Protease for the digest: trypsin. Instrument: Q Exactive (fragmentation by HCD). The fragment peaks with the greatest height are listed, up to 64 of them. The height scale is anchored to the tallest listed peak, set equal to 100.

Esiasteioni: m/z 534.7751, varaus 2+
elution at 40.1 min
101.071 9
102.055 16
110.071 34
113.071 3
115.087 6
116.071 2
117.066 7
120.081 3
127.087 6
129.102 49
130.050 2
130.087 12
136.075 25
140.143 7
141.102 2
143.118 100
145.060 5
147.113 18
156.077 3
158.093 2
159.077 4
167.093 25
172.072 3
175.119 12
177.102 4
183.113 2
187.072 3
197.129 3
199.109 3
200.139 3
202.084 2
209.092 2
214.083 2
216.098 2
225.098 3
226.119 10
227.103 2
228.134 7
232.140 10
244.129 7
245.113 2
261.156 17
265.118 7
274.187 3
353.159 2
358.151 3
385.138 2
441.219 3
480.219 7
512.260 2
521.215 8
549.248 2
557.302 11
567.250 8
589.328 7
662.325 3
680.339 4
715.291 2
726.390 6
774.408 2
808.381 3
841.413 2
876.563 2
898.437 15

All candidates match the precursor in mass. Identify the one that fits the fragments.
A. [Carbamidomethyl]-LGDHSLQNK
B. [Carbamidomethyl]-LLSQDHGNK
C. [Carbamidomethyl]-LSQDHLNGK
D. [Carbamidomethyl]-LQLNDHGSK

(A)
The number of matched b and y ions is 10 for A, 4 for B, 2 for C and 2 for D.

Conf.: 0.90
Fragment assignments: immonium Q = 101.071 | immonium H = 110.071 | y1-H2O = 129.102 | y1-NH3 = 130.087 | a1 = 143.118 | y1 = 147.113 | a2 = 200.139 | int. HS = 225.098 | b2 = 228.134 | y2-NH3 = 244.129 | y2 = 261.156 | b4 = 480.219 | b5-H2O = 549.248 | b5 = 567.250 | y5 = 589.328 | b6-H2O = 662.325 | b6 = 680.339 | y6 = 726.390 | y7 = 841.413 | y8 = 898.437